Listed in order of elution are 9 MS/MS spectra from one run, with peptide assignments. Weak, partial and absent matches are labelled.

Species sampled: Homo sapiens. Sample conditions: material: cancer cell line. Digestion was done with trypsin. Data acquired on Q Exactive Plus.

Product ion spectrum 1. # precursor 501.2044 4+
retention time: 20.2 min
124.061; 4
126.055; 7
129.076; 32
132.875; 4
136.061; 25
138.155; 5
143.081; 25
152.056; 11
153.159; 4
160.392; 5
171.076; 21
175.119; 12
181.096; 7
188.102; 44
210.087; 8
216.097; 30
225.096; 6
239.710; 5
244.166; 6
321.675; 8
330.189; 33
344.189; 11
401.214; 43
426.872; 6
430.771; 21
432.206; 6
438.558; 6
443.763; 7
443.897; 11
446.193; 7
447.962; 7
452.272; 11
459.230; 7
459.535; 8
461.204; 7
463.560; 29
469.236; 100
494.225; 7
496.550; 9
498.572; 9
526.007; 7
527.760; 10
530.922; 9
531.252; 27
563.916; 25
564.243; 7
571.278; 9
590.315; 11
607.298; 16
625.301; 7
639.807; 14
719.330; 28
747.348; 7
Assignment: NTPS[+79.9663]QHSHSIQHS[+79.9663]PER (confidence 0.25); NTPSQHSHS[+79.9663]IQHS[+79.9663]PER (confidence 0.20); NTPSQHS[+79.9663]HSIQHS[+79.9663]PER (confidence 0.20); NTPS[+79.9663]QHSHS[+79.9663]IQHSPER (confidence 0.05); none of these (confidence 0.30)
Too few site-determining ions to place the modification firmly.
Peaks accounted for (top candidate):
188.102,a2
401.214,y3
216.097,b2
607.298,y5-H3PO4
175.119,y1

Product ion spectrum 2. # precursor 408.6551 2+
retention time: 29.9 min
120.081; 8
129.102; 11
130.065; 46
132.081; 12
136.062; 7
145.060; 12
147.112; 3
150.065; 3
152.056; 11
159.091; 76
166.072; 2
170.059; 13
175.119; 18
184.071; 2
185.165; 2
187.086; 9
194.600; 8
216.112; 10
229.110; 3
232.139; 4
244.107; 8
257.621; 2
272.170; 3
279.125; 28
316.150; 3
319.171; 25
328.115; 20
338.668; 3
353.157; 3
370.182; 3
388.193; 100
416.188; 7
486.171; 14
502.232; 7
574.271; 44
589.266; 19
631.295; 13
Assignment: SGWS[+79.9663]SGR (confidence 0.98)
Calculated mass: 815.2963 Da | Share of listed intensity explained: 63% | Species: Homo sapiens | Order taken from the database: S1-G2
Peaks accounted for:
388.193,y4-H3PO4
159.091,imm(W)
574.271,y5-H3PO4
319.171,y3
328.115,y5-NH3++
175.119,y1
486.171,y4
631.295,y6-H3PO4
145.060,b2
216.112,internal GW-CO
244.107,internal GW
194.600,y4-H3PO4++
232.139,y2
316.150,y6-H3PO4++

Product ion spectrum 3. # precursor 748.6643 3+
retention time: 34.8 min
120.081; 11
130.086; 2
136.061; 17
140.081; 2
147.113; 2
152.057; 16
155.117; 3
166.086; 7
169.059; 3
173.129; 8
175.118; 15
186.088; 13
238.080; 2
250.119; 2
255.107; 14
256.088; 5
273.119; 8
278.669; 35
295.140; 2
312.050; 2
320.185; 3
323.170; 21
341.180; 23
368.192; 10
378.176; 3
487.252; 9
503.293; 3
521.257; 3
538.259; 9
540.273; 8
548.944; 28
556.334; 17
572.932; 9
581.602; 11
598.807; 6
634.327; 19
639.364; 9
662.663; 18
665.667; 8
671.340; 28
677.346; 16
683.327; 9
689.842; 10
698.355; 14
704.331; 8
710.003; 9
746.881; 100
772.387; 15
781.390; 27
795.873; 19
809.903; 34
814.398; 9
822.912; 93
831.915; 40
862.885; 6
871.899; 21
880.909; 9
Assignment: QGSITS[+79.9663]PQANEQSVT[+79.9663]PQRR (confidence 0.95)
Calculated mass: 2242.9733 Da | Share of listed intensity explained: 40% | Species: Homo sapiens | Order taken from the database: Q1-G2, I4-T5, P7-Q8, A9-T15, P16-R18
Peaks accounted for:
746.881,y13-H3PO4++
278.669,y4++
781.390,b8-H3PO4
795.873,y13++
634.327,y11-H3PO4++
556.334,y4
175.118,y1
255.107,b3-H2O
698.355,y12-H3PO4++
186.088,b2
368.192,b4-H2O
683.327,y11++
880.909,y15-H3PO4++
487.252,b5
639.364,y5-H3PO4
273.119,b3
598.807,y10-H3PO4++
256.088,b3-NH3
320.185,y5-H3PO4++
169.059,b2-NH3

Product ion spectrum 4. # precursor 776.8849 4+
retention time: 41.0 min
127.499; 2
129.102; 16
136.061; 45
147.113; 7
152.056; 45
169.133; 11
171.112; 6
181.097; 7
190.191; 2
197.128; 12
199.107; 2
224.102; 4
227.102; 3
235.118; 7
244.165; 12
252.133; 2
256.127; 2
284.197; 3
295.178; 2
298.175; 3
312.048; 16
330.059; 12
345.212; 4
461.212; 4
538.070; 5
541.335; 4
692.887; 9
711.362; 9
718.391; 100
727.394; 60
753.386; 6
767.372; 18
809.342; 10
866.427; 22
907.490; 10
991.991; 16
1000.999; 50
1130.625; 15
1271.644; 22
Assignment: SSVKT[+79.9663]PEPVVPTAPEPHPTTSTDQPVTPK (confidence 0.45); SS[+79.9663]VKTPEPVVPTAPEPHPTTSTDQPVTPK (confidence 0.20); S[+79.9663]SVKTPEPVVPTAPEPHPTTSTDQPVTPK (confidence 0.20)
Too few site-determining ions to place the modification firmly.
Species: Homo sapiens
Peaks accounted for (top candidate):
1000.999,y19++
866.427,y16++
1271.644,y12
129.102,y1-H2O
991.991,y19-H2O++
244.165,y2
907.490,b9-H3PO4
809.342,b7
711.362,b7-H3PO4
147.113,y1
753.386,y14++
541.335,y5
461.212,internal PEPH
345.212,y3
298.175,internal VPT
256.127,b3-H2O

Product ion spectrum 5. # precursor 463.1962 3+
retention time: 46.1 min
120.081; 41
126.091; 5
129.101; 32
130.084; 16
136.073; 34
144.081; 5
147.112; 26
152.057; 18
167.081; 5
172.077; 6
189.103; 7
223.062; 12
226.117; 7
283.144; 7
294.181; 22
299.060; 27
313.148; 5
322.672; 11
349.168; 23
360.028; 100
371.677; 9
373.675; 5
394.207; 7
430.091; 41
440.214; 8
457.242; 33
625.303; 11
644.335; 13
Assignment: DKVNC[+57.0215]S[+79.9663]FYFK (confidence 0.75); DKVNC[+57.0215]SFY[+79.9663]FK (confidence 0.15)
Too few site-determining ions to place the modification firmly.
Peaks accounted for (top candidate):
120.081,imm(F)
136.073,imm(Y)
457.242,b4
129.101,y1-H2O
147.112,y1
294.181,y2
130.084,y1-NH3
440.214,b4-NH3
226.117,b2-H2O

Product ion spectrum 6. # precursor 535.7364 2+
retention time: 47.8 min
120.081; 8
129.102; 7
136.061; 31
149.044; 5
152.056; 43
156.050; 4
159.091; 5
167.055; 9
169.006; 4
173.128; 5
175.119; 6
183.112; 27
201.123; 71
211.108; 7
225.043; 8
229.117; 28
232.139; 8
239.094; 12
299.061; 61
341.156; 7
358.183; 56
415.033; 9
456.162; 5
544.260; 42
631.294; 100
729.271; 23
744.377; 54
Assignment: EVISWGS[+79.9663]GR (confidence 0.99)
Calculated mass: 1069.4594 Da | Share of listed intensity explained: 63% | Species: Homo sapiens | Order taken from the database: E1-V2, S4-W5, G6-S7
Peaks accounted for:
631.294,y6-H3PO4
201.123,a2
358.183,y4-H3PO4
744.377,y7-H3PO4
544.260,y5-H3PO4
229.117,b2
729.271,y6
232.139,y2
211.108,b2-H2O
175.119,y1
456.162,y4
159.091,imm(W)

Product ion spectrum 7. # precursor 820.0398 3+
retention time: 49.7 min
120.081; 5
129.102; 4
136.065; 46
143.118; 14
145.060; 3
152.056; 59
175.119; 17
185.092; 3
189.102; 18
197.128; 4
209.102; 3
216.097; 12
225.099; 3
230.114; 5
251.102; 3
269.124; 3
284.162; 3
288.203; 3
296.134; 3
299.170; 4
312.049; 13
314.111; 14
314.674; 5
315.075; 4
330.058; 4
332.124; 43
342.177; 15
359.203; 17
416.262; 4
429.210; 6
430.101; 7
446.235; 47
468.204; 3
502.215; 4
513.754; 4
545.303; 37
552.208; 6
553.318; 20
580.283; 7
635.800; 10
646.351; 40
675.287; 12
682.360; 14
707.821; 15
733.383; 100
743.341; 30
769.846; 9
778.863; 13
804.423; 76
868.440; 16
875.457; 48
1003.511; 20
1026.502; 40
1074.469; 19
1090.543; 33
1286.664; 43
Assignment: S[+79.9663]FDYGNLSHAPVSGAAASTVSPSR (confidence 0.99)
Calculated mass: 2457.0962 Da | Share of listed intensity explained: 69% | Species: Homo sapiens | Order taken from the database: S1-F2, Y4-A10, P11-V12, G14-A15, P22-S23
Peaks accounted for:
733.383,y7
804.423,y8
875.457,y9
446.235,y4
1286.664,y14
332.124,b3-H3PO4
646.351,y6
545.303,y5
1090.543,y12
743.341,b15-H3PO4++
1003.511,y11
1074.469,b10-H3PO4
175.119,y1
359.203,y3
707.821,b14-H3PO4++
342.177,y3-NH3
778.863,b16-H3PO4++
216.097,internal SGA
635.800,b12-H3PO4++
430.101,b3
552.208,b5-H3PO4
429.210,y4-NH3
230.114,internal AAS
120.081,imm(F)
314.674,y6-H2O++
197.128,internal PV
502.215,b9-H3PO4++
315.075,b2
284.162,internal PVS
209.102,internal HA
296.134,internal SHA
185.092,internal SP
225.099,internal SH
145.060,internal SG

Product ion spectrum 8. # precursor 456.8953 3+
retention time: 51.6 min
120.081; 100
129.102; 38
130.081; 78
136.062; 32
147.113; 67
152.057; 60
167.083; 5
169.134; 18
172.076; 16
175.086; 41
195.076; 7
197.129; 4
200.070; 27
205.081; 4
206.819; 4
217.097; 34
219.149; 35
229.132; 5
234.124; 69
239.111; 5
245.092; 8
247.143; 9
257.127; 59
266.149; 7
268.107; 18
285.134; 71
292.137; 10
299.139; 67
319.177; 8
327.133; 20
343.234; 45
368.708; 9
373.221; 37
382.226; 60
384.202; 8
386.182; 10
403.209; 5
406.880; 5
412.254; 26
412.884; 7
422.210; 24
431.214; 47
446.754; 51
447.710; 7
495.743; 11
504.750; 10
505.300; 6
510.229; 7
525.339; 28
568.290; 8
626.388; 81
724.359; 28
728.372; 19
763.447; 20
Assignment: NFVFHTLS[+79.9663]PVK (confidence 0.99)
Calculated mass: 1367.6639 Da | Share of listed intensity explained: 56% | Species: Homo sapiens | Order taken from the database: N1-V3, T6-L7, P9-V10
Peaks accounted for:
120.081,imm(F)
626.388,y6-H3PO4
285.134,internal FH
234.124,a2
147.113,y1
382.226,y7-H3PO4++
431.214,y7++
343.234,y3
129.102,y1-H2O
219.149,internal FV-CO
525.339,y5-H3PO4
724.359,y6
412.254,y4-H3PO4
422.210,y7-H2O++
763.447,y7-H3PO4
169.134,internal PV-CO
495.743,y8-H2O++
386.182,internal FHT
504.750,y8++
247.143,internal FV
384.202,internal VFH
245.092,b2-NH3
510.229,y4
505.300,y9-H3PO4++
239.111,internal HT
197.129,internal PV

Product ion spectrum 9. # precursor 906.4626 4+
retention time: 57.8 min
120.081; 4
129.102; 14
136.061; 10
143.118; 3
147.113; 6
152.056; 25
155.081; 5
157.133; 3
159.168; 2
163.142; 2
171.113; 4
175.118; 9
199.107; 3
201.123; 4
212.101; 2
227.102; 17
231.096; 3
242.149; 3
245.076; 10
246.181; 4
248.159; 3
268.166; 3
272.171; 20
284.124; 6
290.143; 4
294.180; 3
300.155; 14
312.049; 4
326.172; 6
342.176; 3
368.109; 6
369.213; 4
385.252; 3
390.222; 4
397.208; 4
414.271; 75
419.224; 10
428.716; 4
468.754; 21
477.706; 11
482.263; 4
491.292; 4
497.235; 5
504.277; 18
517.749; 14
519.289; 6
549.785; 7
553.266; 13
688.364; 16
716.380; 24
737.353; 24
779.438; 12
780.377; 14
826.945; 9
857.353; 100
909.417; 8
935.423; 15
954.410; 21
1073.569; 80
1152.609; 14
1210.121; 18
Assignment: S[+79.9663]PSSKPSLAVAVDSAPEVAVKEDLETGVHLDPAVK (confidence 0.45); SPSSKPS[+79.9663]LAVAVDSAPEVAVKEDLETGVHLDPAVK (confidence 0.20); SPS[+79.9663]SKPSLAVAVDSAPEVAVKEDLETGVHLDPAVK (confidence 0.10); SPSS[+79.9663]KPSLAVAVDSAPEVAVKEDLETGVHLDPAVK (confidence 0.10)
Too few site-determining ions to place the modification firmly.
Species: Homo sapiens
Peaks accounted for (top candidate):
1073.569,y20++
414.271,y4
504.277,b11-H3PO4++
1210.121,y23++
227.102,internal PE
688.364,y13-H2O++
935.423,b9
129.102,y1-H2O
1152.609,y22++
517.749,b10++
300.155,internal EVA
553.266,b11++
779.438,y7
245.076,internal ED
419.224,b9-H3PO4++
326.172,internal PEV
147.113,y1
284.124,internal DPA
397.208,internal APEV
201.123,internal SL
246.181,y2
171.113,internal AV
390.222,y7++
369.213,internal PSLA
199.107,internal PE-CO
143.118,internal AV-CO
268.166,internal PAV
231.096,internal ET
242.149,internal AVA